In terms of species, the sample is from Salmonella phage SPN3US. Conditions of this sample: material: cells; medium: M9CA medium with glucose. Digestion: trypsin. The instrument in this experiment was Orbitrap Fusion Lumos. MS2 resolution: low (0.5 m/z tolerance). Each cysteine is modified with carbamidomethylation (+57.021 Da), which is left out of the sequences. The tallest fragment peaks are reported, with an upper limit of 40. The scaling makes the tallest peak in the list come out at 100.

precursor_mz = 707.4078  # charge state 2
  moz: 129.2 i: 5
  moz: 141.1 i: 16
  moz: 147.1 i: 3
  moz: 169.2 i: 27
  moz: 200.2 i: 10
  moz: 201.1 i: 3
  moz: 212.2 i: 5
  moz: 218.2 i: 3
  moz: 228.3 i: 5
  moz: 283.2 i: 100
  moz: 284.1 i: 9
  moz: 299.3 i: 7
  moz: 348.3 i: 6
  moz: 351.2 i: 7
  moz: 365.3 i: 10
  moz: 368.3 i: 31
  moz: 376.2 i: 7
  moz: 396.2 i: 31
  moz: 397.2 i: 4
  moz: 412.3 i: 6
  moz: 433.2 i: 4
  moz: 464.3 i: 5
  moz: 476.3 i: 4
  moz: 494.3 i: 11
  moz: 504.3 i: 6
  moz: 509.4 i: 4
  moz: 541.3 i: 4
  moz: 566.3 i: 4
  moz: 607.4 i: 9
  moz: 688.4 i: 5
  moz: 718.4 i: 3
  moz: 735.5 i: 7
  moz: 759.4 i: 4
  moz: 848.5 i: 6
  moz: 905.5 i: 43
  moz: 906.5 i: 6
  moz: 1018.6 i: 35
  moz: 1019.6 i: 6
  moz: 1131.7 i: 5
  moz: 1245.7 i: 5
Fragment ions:
y1	147.1
y2	218.2
y3	365.3
y4	494.3
y5	607.4
y6	735.5
y7	848.5
y8	905.5
y9	1018.6
y10	1131.7
y11	1245.7
b2	169.2
b3	283.2
b4	396.2
b5	509.4
b6	566.3
y1-H2O	129.2
y2-H2O	200.2
y3-NH3	348.3
y4-H2O	476.3
y6-NH3	718.4
a2	141.1
y6²⁺ or a4	368.3
b4 M+1	397.2
y8 M+1	906.5
y9 M+1	1019.6
Best candidate: [+26.0157]-AANIIGIQIEFAK
Estimated confidence: probable, 90%
Modified residues: an acetaldehyde adduct on the N-terminus
Theoretical neutral mass: 1412.8028 Da
Share of listed intensity explained: 84%